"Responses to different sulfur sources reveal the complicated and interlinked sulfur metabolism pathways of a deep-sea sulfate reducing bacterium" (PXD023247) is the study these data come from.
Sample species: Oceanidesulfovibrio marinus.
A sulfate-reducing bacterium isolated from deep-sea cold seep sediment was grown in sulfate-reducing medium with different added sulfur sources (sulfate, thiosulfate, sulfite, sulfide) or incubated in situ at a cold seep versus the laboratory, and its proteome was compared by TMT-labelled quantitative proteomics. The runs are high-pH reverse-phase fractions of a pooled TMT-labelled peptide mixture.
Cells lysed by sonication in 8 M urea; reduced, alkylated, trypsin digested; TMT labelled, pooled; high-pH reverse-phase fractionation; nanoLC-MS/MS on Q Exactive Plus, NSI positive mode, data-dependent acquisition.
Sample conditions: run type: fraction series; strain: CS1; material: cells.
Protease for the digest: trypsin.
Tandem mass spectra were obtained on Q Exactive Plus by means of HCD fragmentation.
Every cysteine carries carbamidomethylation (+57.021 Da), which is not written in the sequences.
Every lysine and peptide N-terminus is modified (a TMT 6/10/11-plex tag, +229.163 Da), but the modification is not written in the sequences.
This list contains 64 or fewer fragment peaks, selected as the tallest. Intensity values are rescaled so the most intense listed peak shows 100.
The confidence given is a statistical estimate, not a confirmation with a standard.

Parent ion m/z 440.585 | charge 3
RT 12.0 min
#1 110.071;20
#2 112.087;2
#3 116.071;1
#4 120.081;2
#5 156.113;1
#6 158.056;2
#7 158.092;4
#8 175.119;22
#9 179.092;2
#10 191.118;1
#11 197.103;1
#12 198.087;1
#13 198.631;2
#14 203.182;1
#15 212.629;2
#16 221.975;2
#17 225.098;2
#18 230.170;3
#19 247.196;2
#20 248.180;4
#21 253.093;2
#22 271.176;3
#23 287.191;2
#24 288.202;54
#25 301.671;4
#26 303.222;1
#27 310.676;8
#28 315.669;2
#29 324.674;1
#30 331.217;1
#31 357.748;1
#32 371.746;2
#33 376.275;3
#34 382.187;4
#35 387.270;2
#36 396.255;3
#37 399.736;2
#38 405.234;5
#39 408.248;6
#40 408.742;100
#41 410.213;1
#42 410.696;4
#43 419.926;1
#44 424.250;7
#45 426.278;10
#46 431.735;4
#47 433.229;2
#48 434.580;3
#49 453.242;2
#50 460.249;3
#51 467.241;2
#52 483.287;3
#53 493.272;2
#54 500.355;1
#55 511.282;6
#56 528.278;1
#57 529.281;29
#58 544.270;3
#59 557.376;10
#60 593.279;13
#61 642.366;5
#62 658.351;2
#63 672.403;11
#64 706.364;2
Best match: GHSHDGLVLR
How sure: firm, 99%
Alternative assignments: -
Mods: only the fixed ones; Monoisotopic mass: 1318.7309 Da; Bond coverage: 9 of 9; Protein match: XdhC family protein (DQK91_11385, A0A6P1ZHF5); Residues: 298-307; Precursor neutral mass: 1318.733 Da; Order taken from the database: none
Marked peaks:
m/z 175.119: y1
m/z 288.202: y2
m/z 387.270: y3
m/z 500.355: y4
m/z 557.376: y5
m/z 672.403: y6
m/z 405.234: y7++
m/z 287.191: b1
m/z 424.250: b2
m/z 212.629: b2++
m/z 511.282: b3
m/z 324.674: b4++
m/z 382.187: b5++
m/z 410.696: b6++
m/z 467.241: b7++
m/z 158.092: y1-NH3
m/z 271.176: y2-NH3
m/z 493.272: b3-H2O
m/z 315.669: b4-H2O++
m/z 396.255: a2
m/z 483.287: a3
m/z 434.580: parent-H2O+++
m/z 197.103: int HS-CO
m/z 225.098: int HS
m/z 253.093: int HD
m/z 110.071: Imm-H
m/z 112.087: Imm-R-NH3
m/z 230.170: tag ion